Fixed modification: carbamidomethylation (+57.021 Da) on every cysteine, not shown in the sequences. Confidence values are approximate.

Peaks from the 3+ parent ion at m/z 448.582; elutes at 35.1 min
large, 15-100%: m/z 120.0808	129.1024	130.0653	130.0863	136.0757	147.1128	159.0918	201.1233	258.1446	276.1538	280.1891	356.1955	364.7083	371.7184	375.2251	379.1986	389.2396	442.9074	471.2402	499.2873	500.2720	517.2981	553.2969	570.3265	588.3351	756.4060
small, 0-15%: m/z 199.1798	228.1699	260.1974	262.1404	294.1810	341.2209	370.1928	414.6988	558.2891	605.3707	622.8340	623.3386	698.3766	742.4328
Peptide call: VKLDNWAQLEK (prob. 99%)
Modifications: none | Elemental formula: C61H98N16O18 | Share of listed intensity explained: 64%
Interpreted peaks: y5 at 588.34, y1-H2O at 129.10, y4 at 517.30, imm(W) at 159.09, y4-NH3 at 500.27, y1 at 147.11, y3 at 389.24, y4-H2O at 499.29, b6 at 756.41, b5 at 570.33, b5-NH3 at 553.30, precursor-NH3^3+ at 442.91, y2 at 276.15, y2-H2O at 258.14, y1-NH3 at 130.09, y6-NH3^2+ at 379.20, y10^2+ isotope at 623.34, y10^2+ at 622.83, b2 at 228.17, b6-NH3^2+ at 370.19

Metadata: Experimental condition: run type: standard. Which fragmentation method? HCD. Origin: chemical peptide synthesis.